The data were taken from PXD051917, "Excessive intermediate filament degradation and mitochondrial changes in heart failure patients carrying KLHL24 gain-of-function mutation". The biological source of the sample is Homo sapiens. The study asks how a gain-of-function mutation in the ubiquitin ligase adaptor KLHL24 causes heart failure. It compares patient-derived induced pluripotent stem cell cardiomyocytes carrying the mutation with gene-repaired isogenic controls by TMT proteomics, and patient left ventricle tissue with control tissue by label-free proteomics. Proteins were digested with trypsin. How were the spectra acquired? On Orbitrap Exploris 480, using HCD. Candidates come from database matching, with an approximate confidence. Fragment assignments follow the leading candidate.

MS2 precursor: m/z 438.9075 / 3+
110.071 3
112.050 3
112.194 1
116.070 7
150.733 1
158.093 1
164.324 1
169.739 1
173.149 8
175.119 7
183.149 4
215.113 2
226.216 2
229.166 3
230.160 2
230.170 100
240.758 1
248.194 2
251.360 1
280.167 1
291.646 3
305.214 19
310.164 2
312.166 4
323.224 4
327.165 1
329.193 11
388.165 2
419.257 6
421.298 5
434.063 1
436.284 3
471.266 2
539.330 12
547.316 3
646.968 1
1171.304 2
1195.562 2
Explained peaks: {"175.119": "y1 +R", "329.193": "y3 +PG", "539.330": "y5 +PL", "419.257": "b1 +(tmtpro)-N", "547.316": "b2 +Q", "158.093": "y1-NH3", "215.113": "y2-NH3", "312.166": "y3-NH3", "305.214": "whole tag"}
ID: (tmtpro)-NQNDPLPGR
Conf.: 98%
Competing matches: none found
Modified residues: a TMTpro tag on the N-terminus
Formula: C49[13C]7H92N16[15N]2O18
Calculated mass: 1313.7013 Da
Matched intensity: 27%
Bond coverage: 5 of 8
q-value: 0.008
Source protein: Cold shock domain-containing protein E1 (CSDE1, O75534)
Residues: 278-286
Protein's organism: Homo sapiens
Observed mass: 1313.701 Da
Order not shown by the fragments: N3-D4, P5-L6, P7-G8